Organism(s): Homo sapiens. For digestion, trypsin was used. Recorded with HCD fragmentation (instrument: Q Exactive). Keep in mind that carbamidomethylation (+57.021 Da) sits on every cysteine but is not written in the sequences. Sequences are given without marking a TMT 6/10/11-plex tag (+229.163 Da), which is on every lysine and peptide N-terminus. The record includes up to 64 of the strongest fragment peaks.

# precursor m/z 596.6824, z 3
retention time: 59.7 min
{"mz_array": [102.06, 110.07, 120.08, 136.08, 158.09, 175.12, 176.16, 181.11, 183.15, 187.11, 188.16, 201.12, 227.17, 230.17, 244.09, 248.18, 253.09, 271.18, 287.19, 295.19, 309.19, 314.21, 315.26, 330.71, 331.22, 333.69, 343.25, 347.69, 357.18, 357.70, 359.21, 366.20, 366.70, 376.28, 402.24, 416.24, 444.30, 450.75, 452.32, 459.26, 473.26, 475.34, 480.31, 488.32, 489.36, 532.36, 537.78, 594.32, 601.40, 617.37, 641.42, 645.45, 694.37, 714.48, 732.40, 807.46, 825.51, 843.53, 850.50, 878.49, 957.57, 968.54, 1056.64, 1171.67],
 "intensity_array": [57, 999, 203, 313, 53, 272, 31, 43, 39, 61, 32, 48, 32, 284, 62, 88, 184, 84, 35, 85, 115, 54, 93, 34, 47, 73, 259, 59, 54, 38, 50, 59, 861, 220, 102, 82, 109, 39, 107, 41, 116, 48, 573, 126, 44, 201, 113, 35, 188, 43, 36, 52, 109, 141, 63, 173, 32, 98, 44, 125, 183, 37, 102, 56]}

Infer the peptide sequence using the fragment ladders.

The uncharged mass of the precursor at m/z 596.6824 (3+) is 1787.025 Da.

y series, C-terminal end first, starting from the mass of water plus a proton (19.018):
y1 175.12: +156.10 = R
y(n) 488.32: +313.20 = a stretch of undetermined residues
y(n) 601.40: +113.08 = L/I
y(n) 714.48: +113.08 = L/I
y(n) 843.53: +129.05 = E
y(n) 957.57: +114.04 = N
y(n) 1056.64: +99.07 = V
y(n) 1171.67: +115.03 = D
The whole peptide (MH+) lies 616.36 above the last y ion, matching a stretch of undetermined residues

b series, read from the N-terminus, starting from a proton (1.007):
b1 343.25: +342.24 = L/I with the terminal +229.16
b2 480.31: +137.06 = H
b3 617.37: +137.06 = H
b4 732.40: +115.03 = D

Sequence with mass gaps: LHHDVNELL[313.20 Da]R. L is written for L/I.

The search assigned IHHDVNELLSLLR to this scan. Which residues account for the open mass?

313.20 = SLL (calculated 313.200)
Peptide mass: 1787.026 Da (calculated).

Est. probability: 0.99
Marked peaks: Imm-E (102.06), Imm-H (110.07), y1-NH3 (158.09), y1 (175.12), int(LS) (201.12), int(LL) (227.17), whole tag (230.17), int(NE) (244.09), int(HD) (253.09), y2-NH3 (271.18), b3^2 (309.19), int(LLS) (314.21), a1 (315.26), b1 (343.25), int(NEL) (357.18), b4-H2O^2 (357.70), b4^2 (366.70), b5^2 (416.24), a2 (452.32), b6^2 (473.26), b2 (480.31), y4 (488.32), b7^2 (537.78), b8^2 (594.32), y5 (601.40), b3 (617.37), y6 (714.48), b4 (732.40), b12^2 (807.46), y7-H2O (825.51), y7 (843.53), y8 (957.57), y9 (1056.64), y10 (1171.67)